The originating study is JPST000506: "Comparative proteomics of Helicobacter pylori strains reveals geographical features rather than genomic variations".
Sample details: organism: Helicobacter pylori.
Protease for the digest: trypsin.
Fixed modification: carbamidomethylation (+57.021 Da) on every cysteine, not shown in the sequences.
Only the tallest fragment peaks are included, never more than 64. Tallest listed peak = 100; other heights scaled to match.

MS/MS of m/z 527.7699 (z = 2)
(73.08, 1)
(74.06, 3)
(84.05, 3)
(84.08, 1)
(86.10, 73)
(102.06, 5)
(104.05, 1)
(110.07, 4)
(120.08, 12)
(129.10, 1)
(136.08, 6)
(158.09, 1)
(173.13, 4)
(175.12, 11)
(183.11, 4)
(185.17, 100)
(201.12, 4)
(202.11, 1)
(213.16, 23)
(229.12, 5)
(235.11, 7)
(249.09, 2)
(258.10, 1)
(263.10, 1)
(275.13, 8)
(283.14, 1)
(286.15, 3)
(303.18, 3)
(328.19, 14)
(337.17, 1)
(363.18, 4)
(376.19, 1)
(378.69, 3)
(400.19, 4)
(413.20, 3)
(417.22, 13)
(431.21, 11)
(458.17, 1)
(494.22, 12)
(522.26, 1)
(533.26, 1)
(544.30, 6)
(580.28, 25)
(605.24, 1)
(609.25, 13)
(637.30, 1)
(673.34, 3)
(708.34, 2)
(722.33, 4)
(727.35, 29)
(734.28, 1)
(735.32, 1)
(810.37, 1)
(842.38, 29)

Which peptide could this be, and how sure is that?
VLDFYNQR
Confidence in the match: confident
Not ruled out: none

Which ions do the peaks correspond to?
185.17 a(2), 86.10 Imm-L/I, 842.38 y(6), 727.35 y(5), 580.28 y(4), 213.16 b(2), 328.19 b(3), 417.22 y(3), 120.08 Imm-F, 175.12 y(1), 235.11 int. DF-CO, 136.08 Imm-Y, 229.12 int. LD, 400.19 y(3)-NH3, 201.12 int. LD-CO, 84.05 Imm-Q-NH3, 303.18 y(2), 286.15 y(2)-NH3, 158.09 y(1)-NH3, 376.19 int. LDF, 263.10 int. DF
Likely co-fragmented peptide: HHGVIETSLDMGMR (3+, m/z 528.25): 275.13 b(2), 363.18 y(3), 431.21 b(4), 494.22 y(4), 544.30 b(5), 609.25 y(5), 673.34 b(6), 722.33 y(6)